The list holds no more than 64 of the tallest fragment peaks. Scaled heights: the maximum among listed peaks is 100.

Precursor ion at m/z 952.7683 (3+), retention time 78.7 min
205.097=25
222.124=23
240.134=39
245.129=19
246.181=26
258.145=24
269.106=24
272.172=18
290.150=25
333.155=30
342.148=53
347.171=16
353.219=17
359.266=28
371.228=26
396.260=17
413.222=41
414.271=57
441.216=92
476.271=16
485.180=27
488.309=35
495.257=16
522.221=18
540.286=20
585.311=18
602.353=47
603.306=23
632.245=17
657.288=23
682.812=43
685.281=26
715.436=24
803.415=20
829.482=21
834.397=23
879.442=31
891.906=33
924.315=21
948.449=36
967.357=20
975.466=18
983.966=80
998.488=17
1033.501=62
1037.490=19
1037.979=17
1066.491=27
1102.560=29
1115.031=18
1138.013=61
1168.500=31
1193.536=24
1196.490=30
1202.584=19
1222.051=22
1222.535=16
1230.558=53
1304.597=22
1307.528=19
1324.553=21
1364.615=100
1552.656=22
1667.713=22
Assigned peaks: 240.134 b(2)-H2O; 258.145 b(2); 353.219 b(3)-H2O; 371.228 b(3); 476.271 y(4); 522.221 b(4); 657.288 a(5); 685.281 b(5); 1230.558 b(10)
Plausible peptides: {"EKLC(triox)YVALDFEQEMAMVASSSSLEK": 0.30}
Precursor neutral mass: 2855.283 Da

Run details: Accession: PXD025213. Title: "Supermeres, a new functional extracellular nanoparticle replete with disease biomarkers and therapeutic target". Species of origin: Homo sapiens. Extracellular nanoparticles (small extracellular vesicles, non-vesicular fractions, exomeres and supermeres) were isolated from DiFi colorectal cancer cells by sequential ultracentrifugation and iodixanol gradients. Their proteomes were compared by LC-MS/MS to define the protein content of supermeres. The protein sample was treated with trypsin for digestion. Recorded with HCD fragmentation (instrument: Q Exactive Plus).